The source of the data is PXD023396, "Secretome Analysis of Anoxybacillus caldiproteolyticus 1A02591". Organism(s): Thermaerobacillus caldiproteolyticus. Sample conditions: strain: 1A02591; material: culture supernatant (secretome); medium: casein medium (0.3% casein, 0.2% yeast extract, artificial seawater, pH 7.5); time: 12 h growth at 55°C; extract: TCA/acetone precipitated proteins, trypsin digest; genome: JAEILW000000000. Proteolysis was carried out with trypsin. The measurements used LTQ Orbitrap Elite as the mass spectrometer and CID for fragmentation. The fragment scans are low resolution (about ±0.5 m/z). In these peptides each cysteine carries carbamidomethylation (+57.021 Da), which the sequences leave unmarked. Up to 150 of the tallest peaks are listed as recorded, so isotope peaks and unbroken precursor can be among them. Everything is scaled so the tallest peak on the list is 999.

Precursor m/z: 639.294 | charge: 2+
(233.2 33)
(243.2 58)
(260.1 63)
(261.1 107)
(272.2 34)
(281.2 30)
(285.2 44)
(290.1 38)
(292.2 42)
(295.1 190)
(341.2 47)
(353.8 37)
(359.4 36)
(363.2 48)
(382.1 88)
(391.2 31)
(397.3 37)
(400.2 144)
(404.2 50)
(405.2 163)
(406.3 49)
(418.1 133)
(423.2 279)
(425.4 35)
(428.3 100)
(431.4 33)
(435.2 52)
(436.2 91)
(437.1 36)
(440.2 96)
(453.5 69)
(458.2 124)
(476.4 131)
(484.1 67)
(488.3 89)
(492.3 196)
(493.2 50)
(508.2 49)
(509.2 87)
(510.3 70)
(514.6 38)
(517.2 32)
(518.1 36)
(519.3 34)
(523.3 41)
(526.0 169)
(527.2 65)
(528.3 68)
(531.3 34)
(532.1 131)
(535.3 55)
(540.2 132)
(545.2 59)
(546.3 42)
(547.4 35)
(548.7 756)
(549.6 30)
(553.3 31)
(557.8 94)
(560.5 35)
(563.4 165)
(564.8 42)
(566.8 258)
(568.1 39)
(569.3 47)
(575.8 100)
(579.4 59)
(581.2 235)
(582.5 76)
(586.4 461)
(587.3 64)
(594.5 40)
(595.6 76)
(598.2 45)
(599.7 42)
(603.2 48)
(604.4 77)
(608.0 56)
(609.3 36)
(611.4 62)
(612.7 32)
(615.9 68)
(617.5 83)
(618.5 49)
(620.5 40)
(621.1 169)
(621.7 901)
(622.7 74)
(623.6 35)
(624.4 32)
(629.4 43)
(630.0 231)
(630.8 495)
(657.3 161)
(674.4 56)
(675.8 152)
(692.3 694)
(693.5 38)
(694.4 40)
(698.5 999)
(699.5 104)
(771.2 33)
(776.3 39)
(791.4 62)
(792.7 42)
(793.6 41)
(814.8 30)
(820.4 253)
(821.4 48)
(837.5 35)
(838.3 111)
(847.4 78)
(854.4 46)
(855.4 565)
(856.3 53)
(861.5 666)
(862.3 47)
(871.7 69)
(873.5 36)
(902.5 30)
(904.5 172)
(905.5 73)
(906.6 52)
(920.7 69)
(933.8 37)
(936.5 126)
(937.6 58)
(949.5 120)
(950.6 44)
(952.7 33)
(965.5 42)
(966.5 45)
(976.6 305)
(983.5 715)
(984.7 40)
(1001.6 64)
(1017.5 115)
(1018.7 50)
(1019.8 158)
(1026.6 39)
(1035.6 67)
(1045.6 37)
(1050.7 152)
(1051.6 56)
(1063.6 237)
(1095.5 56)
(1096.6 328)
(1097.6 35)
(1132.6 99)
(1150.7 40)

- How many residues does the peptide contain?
  10 residues long.

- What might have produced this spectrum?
  1) NQSQYAYQLY [0.99]

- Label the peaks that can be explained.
  295.1 = y2+, 423.2 = y3+, 586.4 = y4+, 657.3 = y5+, 820.4 = y6+, 1035.6 = y8+, 458.2 = b4+, 692.3 = b6+, 855.4 = b7+, 983.5 = b8+, 1096.6 = b9+, 405.2 = y3-H2O+, 569.3 = y4-NH3+, 1017.5 = y8-H2O+, 440.2 = b4-H2O+, 838.3 = b7-NH3+, 965.5 = b8-H2O+, 587.3 = y4+ M+1, 821.4 = y6+ M+1, 856.3 = b7+ M+1, 1018.7 = y8-H2O+ M+1, 1097.6 = b9+ M+1

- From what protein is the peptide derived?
  Oligopeptide transport system substrate-binding protein (HNR31_001697, A0A7W0BXU7), residues 138 to 147.

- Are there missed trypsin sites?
  No.

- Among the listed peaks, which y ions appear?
  y2, y3, y4, y5, y6 and y8.